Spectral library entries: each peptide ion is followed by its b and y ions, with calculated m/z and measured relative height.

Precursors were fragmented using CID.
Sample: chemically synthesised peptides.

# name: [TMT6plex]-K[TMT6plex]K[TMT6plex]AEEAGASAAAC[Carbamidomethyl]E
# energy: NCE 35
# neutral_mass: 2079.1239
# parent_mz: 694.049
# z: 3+
308.091(8) <y2>
379.128(2) <y3>
521.202(2) <y5>
572.886(2) <b4^2>
608.234(1) <y6>
637.408(4) <b5^2>
672.926(3) <b6^2>
701.437(2) <b7^2>
736.956(7) <b8^2>
780.472(11) <b9^2>
807.330(7) <y9>
815.990(24) <b10^2>
851.509(43) <b11^2>
887.027(100) <b12^2>
936.373(1) <y10>
967.043(5) <b13^2>
$$$$

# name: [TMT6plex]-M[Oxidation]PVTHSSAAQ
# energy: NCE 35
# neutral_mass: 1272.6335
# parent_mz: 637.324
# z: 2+
218.114(2) <y2>
376.183(2) <y4>
377.206(4) <b1>
406.220(4) <b5^2>
449.736(8) <b6^2>
463.215(3) <y5>
493.252(10) <b7^2>
528.771(29) <b8^2>
564.289(100) <b9^2>
573.327(9) <b3>
600.274(5) <y6>
674.374(3) <b4>
701.321(3) <y7>
811.433(6) <b5>
897.442(3) <y9>
898.465(4) <b6>
985.497(1) <b7>
1056.535(1) <b8>
1127.572(3) <b9>
$$$$

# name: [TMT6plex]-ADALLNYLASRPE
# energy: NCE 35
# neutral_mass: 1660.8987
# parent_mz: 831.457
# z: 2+
245.113(4) <y2>
301.207(9) <b1>
401.214(4) <y3>
416.234(60) <b2>
418.219(2) <y7^2>
487.271(30) <b3>
488.246(13) <y4>
531.783(4) <y9^2>
559.283(21) <y5>
588.325(4) <y10^2>
600.355(45) <b4>
672.367(17) <y6>
709.404(100) <b11^2>
713.440(30) <b5>
757.930(64) <b12^2>
835.431(4) <y7>
949.474(30) <y8>
990.546(26) <b7>
1062.558(28) <y9>
1103.630(19) <b8>
1174.667(15) <b9>
1175.642(26) <y10>
1246.679(62) <y11>
1261.699(6) <b10>
1361.706(17) <y12>
$$$$

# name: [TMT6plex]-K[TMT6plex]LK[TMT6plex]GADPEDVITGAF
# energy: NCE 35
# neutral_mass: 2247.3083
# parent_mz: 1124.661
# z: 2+
587.428(4) <b1>
700.512(3) <b2>
763.979(8) <b8^2>
821.493(91) <b9^2>
871.027(22) <b10^2>
927.569(39) <b11^2>
948.467(20) <y9>
978.093(8) <b12^2>
1006.603(25) <b13^2>
1042.122(47) <b14^2>
1057.770(7) <b3>
1185.829(4) <b5>
1300.856(100) <b6>
1548.811(1) <y13>
1641.978(1) <b9>
1661.895(1) <y14>
$$$$

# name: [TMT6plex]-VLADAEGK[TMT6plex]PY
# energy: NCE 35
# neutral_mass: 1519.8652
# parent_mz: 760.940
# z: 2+
279.134(2) <y2>
329.239(11) <b1>
442.323(10) <b2>
513.360(5) <b3>
540.282(4) <y8^2>
596.824(6) <y9^2>
621.877(100) <b8^2>
628.387(41) <b4>
636.392(3) <y3>
670.403(24) <b9^2>
693.413(18) <y4>
699.424(6) <b5>
822.456(4) <y5>
828.466(17) <b6>
885.488(4) <b7>
893.493(31) <y6>
1008.520(8) <y7>
1079.557(9) <y8>
1192.641(13) <y9>
1242.746(2) <b8>
$$$$

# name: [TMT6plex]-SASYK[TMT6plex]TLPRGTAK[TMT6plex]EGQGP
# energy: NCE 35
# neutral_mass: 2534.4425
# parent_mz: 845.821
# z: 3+
317.202(10) <b1>
388.239(8) <b2>
475.271(8) <b3>
487.215(5) <y5>
498.300(13) <b5^2>
548.824(28) <b6^2>
605.366(51) <b7^2>
615.344(8) <y10^2>
638.335(3) <b4>
653.892(5) <b8^2>
663.870(26) <y11^2>
720.412(15) <y12^2>
731.943(44) <b9^2>
760.453(13) <b10^2>
770.936(23) <y13^2>
810.977(18) <b11^2>
915.510(8) <y7>
949.565(15) <y14^2>
995.593(13) <b5>
1016.557(10) <y8>
1025.125(13) <b13^2>
1031.096(13) <y15^2>
1073.579(28) <y9>
1074.613(44) <y16^2>
1089.646(15) <b14^2>
1096.640(23) <b6>
1110.131(28) <y17^2>
1118.157(10) <b15^2>
1182.186(100) <b16^2>
1209.724(21) <b7>
1210.697(10) <b17^2>
1326.733(10) <y11>
1540.865(3) <y13>
$$$$

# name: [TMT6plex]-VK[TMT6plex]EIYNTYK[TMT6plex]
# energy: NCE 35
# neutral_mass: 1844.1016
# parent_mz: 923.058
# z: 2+
329.239(2) <b1>
376.276(45) <y1>
377.718(5) <y4^2>
464.815(3) <b4^2>
539.339(24) <y2>
546.347(3) <b5^2>
580.313(2) <y7^2>
603.368(2) <b6^2>
640.387(17) <y3>
653.892(4) <b7^2>
686.497(12) <b2>
735.424(8) <b8^2>
754.430(14) <y4>
758.942(64) <y8^2>
815.539(100) <b3>
917.493(8) <y5>
928.623(16) <b4>
1030.577(29) <y6>
1091.687(14) <b5>
1159.620(25) <y7>
1205.729(23) <b6>
1306.777(15) <b7>
1469.840(34) <b8>
1516.878(25) <y8>
$$$$

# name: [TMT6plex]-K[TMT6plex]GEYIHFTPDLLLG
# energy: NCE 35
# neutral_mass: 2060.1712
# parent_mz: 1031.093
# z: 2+
587.428(6) <b1>
627.371(8) <y6>
644.450(3) <b2>
667.387(19) <b7^2>
709.372(26) <y12^2>
717.911(44) <b8^2>
728.419(5) <y7>
766.437(2) <b9^2>
773.492(8) <b3>
823.951(100) <b10^2>
875.487(1) <y8>
880.493(74) <b11^2>
936.555(84) <b4>
937.035(63) <b12^2>
993.577(42) <b13^2>
1012.546(11) <y9>
1049.640(22) <b5>
1125.630(1) <y10>
1186.698(20) <b6>
1288.694(2) <y11>
1333.767(19) <b7>
1417.736(5) <y12>
1434.815(21) <b8>
1474.758(1) <y13>
$$$$

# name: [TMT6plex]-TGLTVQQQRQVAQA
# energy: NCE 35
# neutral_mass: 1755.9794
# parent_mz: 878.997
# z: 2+
289.151(3) <y3>
331.218(4) <b1>
388.239(9) <b2>
501.323(16) <b3>
528.781(1) <y9^2>
602.371(16) <b4>
621.362(17) <b9^2>
672.379(12) <y6>
685.391(29) <b10^2>
701.440(16) <b5>
713.892(16) <y13^2>
734.925(74) <b11^2>
770.444(54) <b12^2>
800.437(20) <y7>
829.498(14) <b6>
834.473(100) <b13^2>
928.496(5) <y8>
957.557(11) <b7>
1056.554(13) <y9>
1085.615(8) <b8>
1155.623(13) <y10>
1256.671(13) <y11>
1426.776(7) <y13>
1468.843(3) <b11>
$$$$

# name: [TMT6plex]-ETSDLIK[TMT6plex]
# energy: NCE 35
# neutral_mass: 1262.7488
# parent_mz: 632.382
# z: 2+
359.213(21) <b1>
376.276(43) <y1>
460.260(9) <b2>
489.360(18) <y2>
547.292(6) <b3>
602.444(91) <y3>
662.319(100) <b4>
717.471(8) <y4>
775.404(27) <b5>
804.503(14) <y5>
888.488(26) <b6>
905.551(29) <y6>
$$$$

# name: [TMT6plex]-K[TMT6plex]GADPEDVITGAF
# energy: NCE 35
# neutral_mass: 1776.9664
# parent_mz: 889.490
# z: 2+
395.193(2) <y4>
508.277(2) <y5>
528.808(8) <b6^2>
586.322(70) <b7^2>
607.345(2) <y6>
635.856(54) <b8^2>
644.450(2) <b2>
692.398(53) <b9^2>
715.487(4) <b3>
722.372(3) <y7>
742.922(34) <b10^2>
771.432(65) <b11^2>
806.951(68) <b12^2>
830.514(100) <b4>
948.467(23) <y9>
1056.609(3) <b6>
1171.636(10) <b7>
1270.704(10) <b8>
1383.788(9) <b9>
$$$$

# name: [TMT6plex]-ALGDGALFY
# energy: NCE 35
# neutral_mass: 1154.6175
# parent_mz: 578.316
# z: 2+
182.081(5) <y1>
301.207(4) <b1>
329.150(33) <y2>
414.291(41) <b2>
442.234(5) <y3>
513.271(1) <y4>
685.319(15) <y6>
714.398(14) <b6>
742.341(4) <y7>
827.482(100) <b7>
974.551(19) <b8>
$$$$

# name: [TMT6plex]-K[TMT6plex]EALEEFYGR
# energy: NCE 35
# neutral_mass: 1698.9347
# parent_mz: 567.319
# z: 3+
175.119(6) <y1>
232.140(3) <y2>
294.218(10) <b1^2>
358.739(74) <b2^2>
394.258(45) <b3^2>
395.204(19) <y3>
450.800(42) <b4^2>
515.321(100) <b5^2>
542.272(54) <y4>
579.842(89) <b6^2>
587.428(3) <b1>
653.376(77) <b7^2>
671.315(35) <y5>
716.471(2) <b2>
734.908(43) <b8^2>
763.419(70) <b9^2>
787.508(8) <b3>
800.357(28) <y6>
900.592(3) <b4>
913.441(19) <y7>
984.479(21) <y8>
1029.635(2) <b5>
1113.521(9) <y9>
1158.677(2) <b6>
1305.745(1) <b7>
$$$$

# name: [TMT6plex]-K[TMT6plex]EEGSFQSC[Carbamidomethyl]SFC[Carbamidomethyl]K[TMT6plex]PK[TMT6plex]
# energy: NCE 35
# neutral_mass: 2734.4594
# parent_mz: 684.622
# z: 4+
294.218(4) <b1^2>
330.877(2) <y4^3>
358.739(20) <b2^2>
376.276(23) <y1>
379.900(1) <y5^3>
408.911(17) <y6^3>
415.797(15) <y3^2>
423.260(37) <b3^2>
451.771(8) <b4^2>
462.254(2) <y7^3>
473.328(100) <y2>
491.265(4) <y8^3>
495.287(43) <b5^2>
533.951(8) <y9^3>
568.821(25) <b6^2>
569.346(29) <y5^2>
582.974(6) <y10^3>
587.428(9) <b1>
611.985(6) <y11^3>
612.862(29) <y6^2>
630.992(6) <y12^3>
632.851(79) <b7^2>
674.006(37) <y13^3>
676.367(19) <b8^2>
692.878(11) <y7^2>
716.471(9) <b2>
736.394(65) <y8^2>
755.053(52) <b13^3>
756.382(20) <b9^2>
787.404(11) <b14^3>
799.898(36) <b10^2>
830.586(23) <y3>
845.513(8) <b3>
873.432(29) <b11^2>
902.535(12) <b4>
917.473(12) <y11^2>
945.984(44) <y12^2>
953.447(15) <b12^2>
989.567(6) <b5>
990.617(11) <y4>
1010.505(15) <y13^2>
1075.027(8) <y14^2>
1132.076(7) <b13^2>
1136.635(6) <b6>
1137.685(6) <y5>
1224.718(3) <y6>
1264.694(5) <b7>
1351.726(3) <b8>
1471.780(1) <y8>
1746.907(1) <y10>
$$$$